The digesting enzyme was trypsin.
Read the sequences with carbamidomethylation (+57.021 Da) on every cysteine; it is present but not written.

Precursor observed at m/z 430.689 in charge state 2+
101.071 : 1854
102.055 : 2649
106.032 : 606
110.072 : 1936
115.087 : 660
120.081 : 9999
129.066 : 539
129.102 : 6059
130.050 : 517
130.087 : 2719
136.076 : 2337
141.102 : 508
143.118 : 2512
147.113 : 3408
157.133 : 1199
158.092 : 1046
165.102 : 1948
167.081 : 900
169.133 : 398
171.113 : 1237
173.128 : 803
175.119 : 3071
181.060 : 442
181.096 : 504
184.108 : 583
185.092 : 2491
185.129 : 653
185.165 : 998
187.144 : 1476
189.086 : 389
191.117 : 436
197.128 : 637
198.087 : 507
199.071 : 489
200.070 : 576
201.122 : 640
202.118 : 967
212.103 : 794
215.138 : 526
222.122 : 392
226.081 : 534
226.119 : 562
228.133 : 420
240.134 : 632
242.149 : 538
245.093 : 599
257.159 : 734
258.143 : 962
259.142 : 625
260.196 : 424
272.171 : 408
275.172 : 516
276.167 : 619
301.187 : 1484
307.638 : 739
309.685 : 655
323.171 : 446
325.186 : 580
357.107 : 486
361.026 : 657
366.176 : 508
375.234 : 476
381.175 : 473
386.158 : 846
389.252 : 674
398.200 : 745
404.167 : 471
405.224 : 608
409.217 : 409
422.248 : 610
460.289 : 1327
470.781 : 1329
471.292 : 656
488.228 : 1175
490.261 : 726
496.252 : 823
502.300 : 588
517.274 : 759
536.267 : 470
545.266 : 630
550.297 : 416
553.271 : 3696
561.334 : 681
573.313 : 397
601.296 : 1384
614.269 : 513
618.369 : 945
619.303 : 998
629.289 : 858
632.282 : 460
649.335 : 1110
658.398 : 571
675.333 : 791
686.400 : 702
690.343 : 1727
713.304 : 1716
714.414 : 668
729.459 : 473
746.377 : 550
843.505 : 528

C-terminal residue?
It is arginine (R).

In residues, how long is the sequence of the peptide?
The peptide is 7 residues long.

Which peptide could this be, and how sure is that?
FCGSFSR
Chance of being right: 98%

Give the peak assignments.
m/z 175.119: y1
m/z 409.217: y3
m/z 496.252: y4
m/z 553.271: y5
m/z 713.304: y6
m/z 158.092: y1-NH3
m/z 120.081: F immonium

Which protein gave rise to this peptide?
Scavenger receptor class F member 2 (Scarf2, P59222), residues 480 to 486.

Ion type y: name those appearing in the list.
y1, y3, y4, y5 and y6.